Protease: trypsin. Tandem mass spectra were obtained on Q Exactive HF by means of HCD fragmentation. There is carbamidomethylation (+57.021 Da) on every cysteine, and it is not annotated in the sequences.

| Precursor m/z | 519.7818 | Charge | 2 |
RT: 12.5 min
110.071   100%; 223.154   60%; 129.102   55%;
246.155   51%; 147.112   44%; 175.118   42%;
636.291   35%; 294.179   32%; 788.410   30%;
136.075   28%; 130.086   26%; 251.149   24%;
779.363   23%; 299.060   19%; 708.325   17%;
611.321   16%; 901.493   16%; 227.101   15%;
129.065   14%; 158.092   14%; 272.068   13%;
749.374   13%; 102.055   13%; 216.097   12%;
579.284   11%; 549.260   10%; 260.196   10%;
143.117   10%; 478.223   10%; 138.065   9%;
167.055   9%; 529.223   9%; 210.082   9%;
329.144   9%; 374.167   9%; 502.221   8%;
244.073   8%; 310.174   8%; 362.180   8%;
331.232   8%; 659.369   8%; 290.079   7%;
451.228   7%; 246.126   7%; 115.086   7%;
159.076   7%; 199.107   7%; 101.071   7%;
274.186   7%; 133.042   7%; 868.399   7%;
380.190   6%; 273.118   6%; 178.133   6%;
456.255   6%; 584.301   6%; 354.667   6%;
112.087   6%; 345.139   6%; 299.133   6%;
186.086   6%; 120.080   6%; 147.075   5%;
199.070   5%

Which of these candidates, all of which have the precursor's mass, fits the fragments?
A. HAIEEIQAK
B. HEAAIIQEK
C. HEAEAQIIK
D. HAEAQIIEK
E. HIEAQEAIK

Candidate E: HIEAQEAIK. How many b and y ions does each candidate match? 3 for A, 2 for B, 4 for C, 2 for D and 13 for E.

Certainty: 99%
Annotation: {"101.071": "immonium Q", "102.055": "immonium E", "110.071": "immonium H", "129.102": "y1-H2O", "130.086": "y1-NH3", "147.112": "y1", "223.154": "a2", "251.149": "b2", "260.196": "y2", "329.144": "int EAQ", "331.232": "y3", "354.667": "b6(2+)", "362.180": "b3-H2O", "380.190": "b3", "451.228": "b4", "579.284": "b5", "659.369": "y6", "708.325": "b6", "779.363": "b7", "788.410": "y7", "901.493": "y8"}